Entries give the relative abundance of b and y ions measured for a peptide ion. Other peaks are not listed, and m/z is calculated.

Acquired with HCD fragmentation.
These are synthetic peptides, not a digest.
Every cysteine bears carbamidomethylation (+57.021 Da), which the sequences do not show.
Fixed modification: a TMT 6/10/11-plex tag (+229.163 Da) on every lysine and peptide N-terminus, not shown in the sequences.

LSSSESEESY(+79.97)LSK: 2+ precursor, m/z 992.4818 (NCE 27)
343.254 : 99.0 (b_1)
376.276 : 100.0 (y_1)
430.286 : 49.0 (b_2)
463.308 : 61.0 (y_2)
576.392 : 21.0 (y_3)
604.350 : 21.0 (b_4)
733.393 : 78.0 (b_5)
820.425 : 21.0 (b_6)
906.453 : 57.0 (y_5)
949.468 : 53.0 (b_7)
1035.496 : 18.0 (y_6)
1078.510 : 36.0 (b_8)
1165.542 : 31.0 (b_9)
1251.571 : 44.0 (y_8)
1467.645 : 19.0 (y_10)
1521.656 : 24.0 (b_11)
1554.677 : 21.0 (y_11)
1641.709 : 37.0 (y_12)

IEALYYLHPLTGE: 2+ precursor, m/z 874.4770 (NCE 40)
148.060 : 12.0 (y_1)
205.082 : 15.0 (y_2)
306.130 : 21.0 (y_3)
343.254 : 17.0 (b_1)
419.214 : 4.0 (y_4)
472.297 : 32.0 (b_2)
516.266 : 15.0 (y_5)
543.334 : 52.0 (b_3)
616.847 : 2.0 (b_8 2+)
653.325 : 1.0 (y_6)
656.418 : 92.0 (b_4)
665.374 : 2.0 (b_9 2+)
819.481 : 100.0 (b_5)
982.545 : 58.0 (b_6)
1095.629 : 18.0 (b_7)

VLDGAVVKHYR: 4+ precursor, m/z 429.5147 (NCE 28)
175.119 : 5.0 (y_1)
238.124 : 6.0 (y_3 2+)
278.171 : 3.0 (y_4 3+)
311.194 : 9.0 (y_5 3+)
329.239 : 17.0 (b_1)
338.182 : 5.0 (y_2)
344.217 : 18.0 (y_6 3+)
367.896 : 6.0 (y_7 3+)
386.903 : 13.0 (y_8 3+)
416.753 : 46.0 (y_4 2+)
442.323 : 17.0 (b_2)
466.287 : 100.0 (y_5 2+)
475.241 : 13.0 (y_3)
515.822 : 71.0 (y_6 2+)
551.340 : 11.0 (y_7 2+)
557.350 : 15.0 (b_3)
579.851 : 21.0 (y_8 2+)
614.371 : 31.0 (b_4)
620.905 : 3.0 (b_8 2+)
637.364 : 9.0 (y_9 2+)
685.408 : 26.0 (b_5)
784.477 : 6.0 (b_6)

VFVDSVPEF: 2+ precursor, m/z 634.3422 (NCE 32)
166.086 : 5.0 (y_1)
295.129 : 4.0 (y_2)
329.239 : 7.0 (b_1)
392.182 : 70.0 (y_3)
476.307 : 6.0 (b_2)
575.375 : 9.0 (b_3)
690.402 : 37.0 (b_4)
777.434 : 100.0 (b_5)
876.503 : 71.0 (b_6)
1102.598 : 3.0 (b_8)

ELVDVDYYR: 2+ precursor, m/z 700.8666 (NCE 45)
175.119 : 100.0 (y_1)
338.182 : 16.0 (y_2)
359.213 : 93.0 (b_1)
472.297 : 58.0 (b_2)
501.246 : 97.0 (y_3)
571.365 : 23.0 (b_3)
616.273 : 6.0 (y_4)
686.392 : 81.0 (b_4)
715.341 : 28.0 (y_5)
785.461 : 6.0 (b_5)
830.368 : 4.0 (y_6)
900.488 : 30.0 (b_6)
929.436 : 2.0 (y_7)
1042.520 : 4.0 (y_8)
1226.614 : 1.0 (b_8)

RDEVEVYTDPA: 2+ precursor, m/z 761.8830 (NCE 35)
187.108 : 88.0 (y_2)
302.135 : 13.0 (y_3)
386.271 : 3.0 (b_1)
429.730 : 40.0 (b_5 2+)
479.264 : 26.0 (b_6 2+)
501.298 : 7.0 (b_2)
560.795 : 22.0 (b_7 2+)
611.319 : 7.0 (b_8 2+)
668.833 : 100.0 (b_9 2+)
717.359 : 2.0 (b_10 2+)
729.409 : 4.0 (b_4)
858.452 : 25.0 (b_5)
957.520 : 18.0 (b_6)
1120.584 : 9.0 (b_7)
1221.631 : 4.0 (b_8)
1336.658 : 35.0 (b_9)

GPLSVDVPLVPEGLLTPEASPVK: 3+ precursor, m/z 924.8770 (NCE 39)
286.702 : 3.0 (y_3 2+)
287.192 : 4.0 (b_1)
376.276 : 44.0 (y_1)
475.344 : 5.0 (y_2)
478.784 : 7.0 (y_7 2+)
497.328 : 12.0 (b_3)
529.308 : 2.0 (y_8 2+)
572.397 : 84.0 (y_3)
584.361 : 17.0 (b_4)
659.429 : 31.0 (y_4)
683.429 : 10.0 (b_5)
730.466 : 20.0 (y_5)
798.456 : 100.0 (b_6)
859.509 : 6.0 (y_6)
897.524 : 78.0 (b_7)
938.553 : 3.0 (y_16 2+)
956.561 : 64.0 (y_7)
994.577 : 7.0 (b_8)
1057.609 : 14.0 (y_8)
1107.661 : 29.0 (b_9)
1170.693 : 4.0 (y_9)
1206.729 : 34.0 (b_10)
1566.894 : 2.0 (y_13)

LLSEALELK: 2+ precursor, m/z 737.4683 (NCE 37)
343.254 : 100.0 (b_1)
376.276 : 64.0 (y_1)
456.338 : 57.0 (b_2)
489.360 : 61.0 (y_2)
543.370 : 29.0 (b_3)
618.402 : 41.0 (y_3)
672.413 : 54.0 (b_4)
731.486 : 33.0 (y_4)
743.450 : 60.0 (b_5)
802.524 : 44.0 (y_5)
856.534 : 42.0 (b_6)
931.566 : 20.0 (y_6)
985.577 : 68.0 (b_7)
1018.598 : 57.0 (y_7)
1098.661 : 24.0 (b_8)
1131.682 : 50.0 (y_8)

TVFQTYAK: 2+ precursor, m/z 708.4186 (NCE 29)
331.218 : 75.0 (b_1)
376.276 : 61.0 (y_1)
430.286 : 100.0 (b_2)
447.313 : 51.0 (y_2)
577.355 : 54.0 (b_3)
610.376 : 52.0 (y_3)
705.413 : 69.0 (b_4)
711.424 : 82.0 (y_4)
806.461 : 35.0 (b_5)
839.482 : 53.0 (y_5)
969.524 : 27.0 (b_6)
986.551 : 90.0 (y_6)
1040.561 : 30.0 (b_7)
1085.619 : 54.0 (y_7)

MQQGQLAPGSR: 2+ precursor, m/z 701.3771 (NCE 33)
175.119 : 47.0 (y_1)
262.151 : 4.0 (y_2)
319.172 : 4.0 (y_3)
361.211 : 63.0 (b_1)
416.225 : 98.0 (y_4)
487.262 : 36.0 (y_5)
489.269 : 45.0 (b_2)
600.346 : 16.0 (y_6)
617.328 : 29.0 (b_3)
674.349 : 14.0 (b_4)
728.405 : 8.0 (y_7)
785.426 : 35.0 (y_8)
802.408 : 48.0 (b_5)
913.485 : 24.0 (y_9)
915.492 : 46.0 (b_6)
986.529 : 100.0 (b_7)
1041.544 : 37.0 (y_10)
1140.603 : 2.0 (b_9)
1227.635 : 9.0 (b_10)

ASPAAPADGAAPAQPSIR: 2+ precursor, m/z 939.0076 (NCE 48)
175.119 : 41.0 (y_1)
288.203 : 8.0 (y_2)
301.207 : 100.0 (b_1)
375.235 : 3.0 (y_3)
388.239 : 77.0 (b_2)
472.288 : 29.0 (y_4)
485.292 : 8.0 (b_3)
556.329 : 55.0 (b_4)
577.302 : 2.0 (y_12 2+)
600.346 : 6.0 (y_5)
627.366 : 41.0 (b_5)
671.383 : 2.0 (y_6)
768.436 : 17.0 (y_7)
795.456 : 1.0 (b_7)
839.473 : 5.0 (y_8)
910.483 : 8.0 (b_8)
967.532 : 42.0 (y_10)
1038.542 : 4.0 (b_10)
1082.559 : 3.0 (y_11)
1109.579 : 1.0 (b_11)
1153.596 : 2.0 (y_12)
1250.649 : 6.0 (y_13)
1489.776 : 2.0 (y_16)

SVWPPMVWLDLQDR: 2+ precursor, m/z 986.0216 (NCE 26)
175.119 : 22.0 (y_1)
317.202 : 12.0 (b_1)
416.271 : 46.0 (b_2)
418.204 : 2.0 (y_3)
531.289 : 35.0 (y_4)
602.350 : 100.0 (b_3)
646.315 : 3.0 (y_5)
685.350 : 15.0 (y_11 2+)
699.403 : 5.0 (b_4)
759.400 : 2.0 (y_6)
778.390 : 2.0 (y_12 2+)
927.496 : 4.0 (b_6)
945.479 : 5.0 (y_7)
1026.564 : 9.0 (b_7)
1044.547 : 3.0 (y_8)
1212.644 : 3.0 (b_8)
1272.641 : 9.0 (y_10)
1369.693 : 75.0 (y_11)
1440.755 : 16.0 (b_10)
1555.773 : 17.0 (y_12)
1654.841 : 4.0 (y_13)
1796.924 : 5.0 (b_13)